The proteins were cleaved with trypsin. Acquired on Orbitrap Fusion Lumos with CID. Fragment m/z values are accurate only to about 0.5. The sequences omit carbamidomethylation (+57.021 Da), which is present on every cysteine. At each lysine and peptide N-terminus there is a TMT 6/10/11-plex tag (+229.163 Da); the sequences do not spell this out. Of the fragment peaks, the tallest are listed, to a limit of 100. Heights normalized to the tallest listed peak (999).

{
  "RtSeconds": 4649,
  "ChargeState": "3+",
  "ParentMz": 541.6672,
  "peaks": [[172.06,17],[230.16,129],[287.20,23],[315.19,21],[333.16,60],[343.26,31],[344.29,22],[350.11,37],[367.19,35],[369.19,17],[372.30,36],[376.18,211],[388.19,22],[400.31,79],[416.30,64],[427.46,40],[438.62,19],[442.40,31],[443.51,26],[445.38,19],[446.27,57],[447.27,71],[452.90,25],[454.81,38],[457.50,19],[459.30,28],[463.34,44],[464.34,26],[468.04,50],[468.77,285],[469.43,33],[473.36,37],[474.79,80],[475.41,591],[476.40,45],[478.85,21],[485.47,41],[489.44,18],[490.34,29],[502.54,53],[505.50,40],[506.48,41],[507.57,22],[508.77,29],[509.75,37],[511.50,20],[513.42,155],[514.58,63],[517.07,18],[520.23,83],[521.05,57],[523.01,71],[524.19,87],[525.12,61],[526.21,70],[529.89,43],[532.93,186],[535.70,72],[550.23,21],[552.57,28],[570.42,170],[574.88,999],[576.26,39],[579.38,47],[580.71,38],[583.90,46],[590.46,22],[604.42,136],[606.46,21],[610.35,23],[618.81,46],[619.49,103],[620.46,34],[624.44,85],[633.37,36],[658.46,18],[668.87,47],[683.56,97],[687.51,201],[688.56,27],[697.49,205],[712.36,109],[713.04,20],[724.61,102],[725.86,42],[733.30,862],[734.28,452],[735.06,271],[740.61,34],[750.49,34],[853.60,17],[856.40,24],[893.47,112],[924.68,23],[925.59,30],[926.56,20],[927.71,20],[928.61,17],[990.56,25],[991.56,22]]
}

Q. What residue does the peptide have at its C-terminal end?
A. K (lysine).

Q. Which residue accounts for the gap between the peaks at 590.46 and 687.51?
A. The step is 97.05; proline (P) has residue mass 97.05 and matches it.

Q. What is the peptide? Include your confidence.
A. WYKPDVK, probability 0.99

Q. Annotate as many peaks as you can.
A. 376.18 y1 | 475.41 y2 | 590.46 y3 | 687.51 y4 | 604.42 y6++ | 416.30 b1 | 579.38 b2 | 468.77 b3++ | 574.88 b5++ | 624.44 b6++ | 476.40 y2 isotope | 688.56 y4 isotope

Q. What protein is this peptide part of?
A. Protein Abitram (ABITRAM, Q9NX38), residues 23 to 29.

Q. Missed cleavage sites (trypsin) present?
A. No missed cleavages.

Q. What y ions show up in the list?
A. y1, y2, y3, y4 and y6.